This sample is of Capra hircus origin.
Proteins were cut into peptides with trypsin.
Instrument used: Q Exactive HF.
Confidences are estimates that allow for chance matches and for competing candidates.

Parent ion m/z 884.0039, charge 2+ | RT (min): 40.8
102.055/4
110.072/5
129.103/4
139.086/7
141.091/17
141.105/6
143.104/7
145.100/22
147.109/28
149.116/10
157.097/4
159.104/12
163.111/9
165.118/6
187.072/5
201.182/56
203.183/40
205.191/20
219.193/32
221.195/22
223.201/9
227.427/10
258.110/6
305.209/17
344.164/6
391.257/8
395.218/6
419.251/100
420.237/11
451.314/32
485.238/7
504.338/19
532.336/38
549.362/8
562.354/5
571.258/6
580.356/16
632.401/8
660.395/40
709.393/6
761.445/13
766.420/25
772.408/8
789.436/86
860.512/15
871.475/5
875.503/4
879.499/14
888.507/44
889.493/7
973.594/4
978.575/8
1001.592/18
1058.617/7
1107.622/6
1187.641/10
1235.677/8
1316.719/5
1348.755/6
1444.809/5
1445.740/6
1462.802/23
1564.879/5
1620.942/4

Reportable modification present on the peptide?
Yes. The peptide carries the following: an iTRAQ 8-plex tag on the N-terminus and an iTRAQ 8-plex tag on K10.

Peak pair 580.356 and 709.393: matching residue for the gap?
The two peaks differ by 129.037; this matches glutamate (E), residue mass 129.043.

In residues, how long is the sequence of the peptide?
10 residues long.

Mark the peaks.
102.06 imm. E; 187.07 int. GE; 305.21 whole tag; 391.26 a1; 419.25 b1; 451.31 y1; 504.34 a2; 532.34 b2; 562.35 y2-H2O; 580.36 y2; 632.40 a3; 660.40 b3; 709.39 y3; 761.45 a4; 766.42 y4; 772.41 b4-NH3; 789.44 b4; 860.51 a5; 871.48 b5-NH3; 875.50 precursor-NH3(2+); 879.50 y5; 888.51 b5; 973.59 a6; 978.58 y6; 1001.59 b6; 1058.62 b7; 1107.62 y7; 1187.64 b8; 1235.68 y8; 1316.72 b9; 1348.76 y9

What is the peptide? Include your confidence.
* [+304.2054]-NLQEVLGEEK[+304.2054] (prob. 0.99)

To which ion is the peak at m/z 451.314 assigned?
The ion y1 accounts for m/z 451.314: the last residue (K), charge 1+.

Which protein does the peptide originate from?
Tyrosine--tRNA ligase (YARS1, A0A452EL91), residues 17 to 26 (other genes whose proteins hold it: 1).